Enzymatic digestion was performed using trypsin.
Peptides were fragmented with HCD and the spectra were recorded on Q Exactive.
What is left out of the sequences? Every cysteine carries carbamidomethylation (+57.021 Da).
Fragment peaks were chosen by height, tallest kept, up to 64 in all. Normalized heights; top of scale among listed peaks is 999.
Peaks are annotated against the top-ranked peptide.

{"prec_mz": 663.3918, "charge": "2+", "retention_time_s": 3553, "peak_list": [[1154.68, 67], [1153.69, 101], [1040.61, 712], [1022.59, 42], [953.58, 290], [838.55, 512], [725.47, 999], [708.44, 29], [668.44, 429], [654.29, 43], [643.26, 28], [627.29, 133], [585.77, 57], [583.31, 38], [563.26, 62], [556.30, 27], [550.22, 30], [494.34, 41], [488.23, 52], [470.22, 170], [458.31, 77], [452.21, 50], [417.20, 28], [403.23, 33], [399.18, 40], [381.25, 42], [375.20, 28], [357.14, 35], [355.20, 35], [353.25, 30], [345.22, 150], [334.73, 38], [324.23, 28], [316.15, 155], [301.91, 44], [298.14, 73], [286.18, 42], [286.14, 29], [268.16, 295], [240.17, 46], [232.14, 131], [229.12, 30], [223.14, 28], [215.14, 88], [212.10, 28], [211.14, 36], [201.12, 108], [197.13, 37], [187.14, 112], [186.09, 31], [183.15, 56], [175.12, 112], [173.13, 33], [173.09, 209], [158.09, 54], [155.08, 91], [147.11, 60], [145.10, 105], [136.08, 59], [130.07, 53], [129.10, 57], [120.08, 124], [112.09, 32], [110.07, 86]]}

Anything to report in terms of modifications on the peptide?
No reportable modification.

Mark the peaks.
y1 +R (175.12), y2 +G (232.14), y3 +L (345.22), y4 +L (458.31), y6 +PL (668.44), y6++ (334.73), y7 +G (725.47), y8 +L (838.55), y9 +D (953.58), y10 +S (1040.61), y11 +I (1153.69), b2 +AT (173.09), b3 +I (286.18), b5 +SD (488.23), y1-NH3 (158.09), y7-NH3 (708.44), y10-H2O (1022.59), b2-H2O (155.08), b3-H2O (268.16), b4-H2O (355.20), b5-H2O (470.22), b6-H2O (583.31), a2 (145.10), internal-IS-CO (173.13), internal-PL-CO (183.15), internal-TI-CO (187.14), internal-TI-H2O (197.13), internal-IS (201.12), internal-PL (211.14), internal-TI (215.14), internal-DL (229.12), internal-DLG (286.14), internal-ISD-H2O (298.14), internal-ISD (316.15), internal-PLL (324.23), internal-LGPL (381.25), internal-TISD (417.20), internal-PLLLG (494.34), imm. R-NH3 (112.09)

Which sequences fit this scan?
ATISDLGPLLLGR (0.99)

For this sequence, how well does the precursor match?
Error -1.8 ppm vs. calculated m/z 663.3930.